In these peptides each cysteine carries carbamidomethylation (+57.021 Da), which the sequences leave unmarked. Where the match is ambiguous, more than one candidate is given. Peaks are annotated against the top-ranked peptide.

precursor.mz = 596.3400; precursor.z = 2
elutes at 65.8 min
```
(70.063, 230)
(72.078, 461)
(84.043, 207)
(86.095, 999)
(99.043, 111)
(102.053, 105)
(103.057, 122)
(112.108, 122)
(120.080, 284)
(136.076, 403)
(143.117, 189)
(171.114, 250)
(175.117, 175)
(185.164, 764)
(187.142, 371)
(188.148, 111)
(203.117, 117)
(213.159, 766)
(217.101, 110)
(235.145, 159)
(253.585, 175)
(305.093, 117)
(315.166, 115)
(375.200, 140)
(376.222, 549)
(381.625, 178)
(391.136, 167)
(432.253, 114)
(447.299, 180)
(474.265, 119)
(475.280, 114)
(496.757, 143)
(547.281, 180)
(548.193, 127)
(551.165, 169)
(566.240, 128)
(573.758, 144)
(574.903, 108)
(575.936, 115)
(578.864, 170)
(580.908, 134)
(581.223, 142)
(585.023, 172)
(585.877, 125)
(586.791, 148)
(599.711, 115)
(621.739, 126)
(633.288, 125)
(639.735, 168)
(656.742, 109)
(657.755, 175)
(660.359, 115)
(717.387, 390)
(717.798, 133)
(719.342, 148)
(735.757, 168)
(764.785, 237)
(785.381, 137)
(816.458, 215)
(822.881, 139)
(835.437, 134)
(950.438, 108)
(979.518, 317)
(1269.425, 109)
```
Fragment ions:
175.117  y1
432.253  y4
547.281  y5
660.359  y6
717.387  y7
816.458  y8
979.518  y9
213.159  b2
376.222  b3
185.164  a2
143.117  int GL-CO
171.114  int GL
86.095  imm(L/I)
136.076  imm(Y)
Best match: LVYVGLDGSLR
How sure: almost certain
Could also be: none
Formula: C54H90N14O16; Theoretical neutral mass: 1190.6659 Da; Precursor error: -0.4 ppm; Bond coverage: 7 of 10; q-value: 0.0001; From protein: Glucoamylase (amy5, I3R5J7); Organism: Haloferax mediterranei; Order not fixed by the main ion series: L1-V2, G8-L10

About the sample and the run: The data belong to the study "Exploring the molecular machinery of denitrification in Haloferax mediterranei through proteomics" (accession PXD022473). Derived from Haloferax mediterranei ATCC 33500. Sample conditions: strain: R-4 (ATCC 33500); material: membrane fraction (detergent micelles); genotype: wild type; treatment: anaerobic with 50 mM nitrate (denitrifying); time: 6 days anaerobic incubation; medium: 20% salt water with 0.5% yeast extract; extract: Triton X-100 solubilised membrane proteins; method: reversed-phase peptide LC, positive ESI QTOF, Auto MS/MS. Proteins were cut into peptides with trypsin. The peptide ions were fragmented by CID.